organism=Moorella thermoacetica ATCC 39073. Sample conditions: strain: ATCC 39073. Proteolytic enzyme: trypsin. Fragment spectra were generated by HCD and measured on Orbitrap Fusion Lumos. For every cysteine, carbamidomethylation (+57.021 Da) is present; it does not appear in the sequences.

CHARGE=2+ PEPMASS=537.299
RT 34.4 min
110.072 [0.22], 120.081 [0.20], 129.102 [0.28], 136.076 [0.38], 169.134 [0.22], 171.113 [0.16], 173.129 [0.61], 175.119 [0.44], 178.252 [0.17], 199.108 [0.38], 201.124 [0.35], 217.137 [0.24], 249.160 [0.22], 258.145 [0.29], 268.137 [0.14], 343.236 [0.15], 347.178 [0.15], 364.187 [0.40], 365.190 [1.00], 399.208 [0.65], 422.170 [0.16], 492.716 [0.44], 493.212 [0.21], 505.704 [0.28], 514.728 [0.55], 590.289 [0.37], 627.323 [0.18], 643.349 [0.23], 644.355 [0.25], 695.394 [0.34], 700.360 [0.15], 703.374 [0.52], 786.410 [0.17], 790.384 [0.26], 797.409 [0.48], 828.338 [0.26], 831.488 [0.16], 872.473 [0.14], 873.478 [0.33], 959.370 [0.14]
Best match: SLGIIGANGSGK - high
Matched intensity: 22%
Bond coverage: 4 of 11
Protein: Teichoic acids export ATP-binding protein TagH (tagH, A0A1J5JMI5)
Position in protein: 56-67
Taxon: Neomoorella thermoacetica
Neutral mass: 1072.583 Da
Residues whose order the peaks leave open: S1-L2, G6-K12
Explained peaks: y1-18 129.10; a2 173.13; b2 201.12; b3 258.15; y7 590.29; y8 703.37; y10 873.48